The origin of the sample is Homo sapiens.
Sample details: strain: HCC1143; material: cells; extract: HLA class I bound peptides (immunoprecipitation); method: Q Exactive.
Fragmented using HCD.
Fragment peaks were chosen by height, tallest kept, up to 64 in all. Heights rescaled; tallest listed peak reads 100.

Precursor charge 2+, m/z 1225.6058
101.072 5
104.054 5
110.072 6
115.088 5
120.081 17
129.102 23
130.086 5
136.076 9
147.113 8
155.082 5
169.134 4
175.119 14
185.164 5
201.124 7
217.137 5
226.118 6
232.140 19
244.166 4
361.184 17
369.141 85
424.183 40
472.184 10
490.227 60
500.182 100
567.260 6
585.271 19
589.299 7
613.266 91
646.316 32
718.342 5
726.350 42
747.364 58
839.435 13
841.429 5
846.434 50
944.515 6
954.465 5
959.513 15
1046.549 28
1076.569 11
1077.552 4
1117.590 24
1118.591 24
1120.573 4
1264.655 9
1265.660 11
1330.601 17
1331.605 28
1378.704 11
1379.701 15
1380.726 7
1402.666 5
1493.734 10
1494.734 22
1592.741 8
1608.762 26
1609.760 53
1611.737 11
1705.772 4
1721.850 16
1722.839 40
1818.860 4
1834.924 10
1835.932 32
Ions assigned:
- 175.119: y1 +R
- 232.140: y2 +G
- 361.184: y3 +Q(+0.98)
- 490.227: y4 +E
- 589.299: y5 +V
- 646.316: y6 +G
- 747.364: y7 +T
- 846.434: y8 +V
- 959.513: y9 +I
- 1046.549: y10 +S
- 1117.590: y11 +A
- 1264.655: y12 +F
- 1378.704: y13 +N
- 1493.734: y14 +D
- 1608.762: y15 +D
- 1721.850: y16 +L
- 1834.924: y17 +L
- 104.054: immonium M
- 120.081: immonium F
- 1118.591: y11 M+1
- 1265.660: y12 M+1
- 1379.701: y13 M+1
Proposed peptide: NAADMILLDDNFASIVTGVEQ(+0.98)GR
Chance of being right: 90%
Mods: deamidation on Q21; Chemical formula: C104H168N28O38S; Calculated monoisotopic mass: 2449.1795 Da; Precursor error: +7.2 ppm; Backbone bonds with an ion: 17 of 22; Protein: Potassium-transporting ATPase alpha chain 1 (ATP4A, P20648); Protein's organism: Homo sapiens; Neutral mass: 2449.197 Da